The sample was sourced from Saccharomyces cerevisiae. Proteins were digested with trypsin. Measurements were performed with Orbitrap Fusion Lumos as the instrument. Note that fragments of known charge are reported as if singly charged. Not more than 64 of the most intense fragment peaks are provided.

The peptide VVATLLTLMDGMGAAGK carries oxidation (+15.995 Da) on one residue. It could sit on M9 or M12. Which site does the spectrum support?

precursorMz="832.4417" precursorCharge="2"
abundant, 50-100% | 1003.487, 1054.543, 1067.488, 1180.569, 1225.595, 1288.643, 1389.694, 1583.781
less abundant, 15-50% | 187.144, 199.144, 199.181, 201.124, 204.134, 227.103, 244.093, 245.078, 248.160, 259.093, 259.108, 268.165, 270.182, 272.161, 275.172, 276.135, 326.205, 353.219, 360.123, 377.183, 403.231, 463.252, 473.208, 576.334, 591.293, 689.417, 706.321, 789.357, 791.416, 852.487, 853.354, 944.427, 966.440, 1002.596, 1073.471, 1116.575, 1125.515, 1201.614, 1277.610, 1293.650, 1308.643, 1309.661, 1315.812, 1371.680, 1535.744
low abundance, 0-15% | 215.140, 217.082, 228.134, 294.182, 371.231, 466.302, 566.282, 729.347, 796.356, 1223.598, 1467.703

Modified at M9: VVATLLTLM[Oxidation]DGMGAAGK. The ion evidence from y7+ at 591.293 and y8+ at 706.321 matches a modified M9 and not a modification on M12.

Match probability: 99%
Peak identities: 204.134 y2+ | 275.172 y3+ | 403.231 y5+ | 591.293 y7+ | 706.321 y8+ | 853.354 y9+ | 966.440 y10+ | 1067.488 y11+ | 1180.569 y12+ | 1293.650 y13+ | 199.144 b2+ | 270.182 b3+ | 371.231 b4+ | 789.357 y9-CH4SO+ | 1003.487 y11-CH4SO+ | 1116.575 y12-CH4SO+ | 353.219 b4-H2O+ | 466.302 b5-H2O+ | 272.161 internal VAT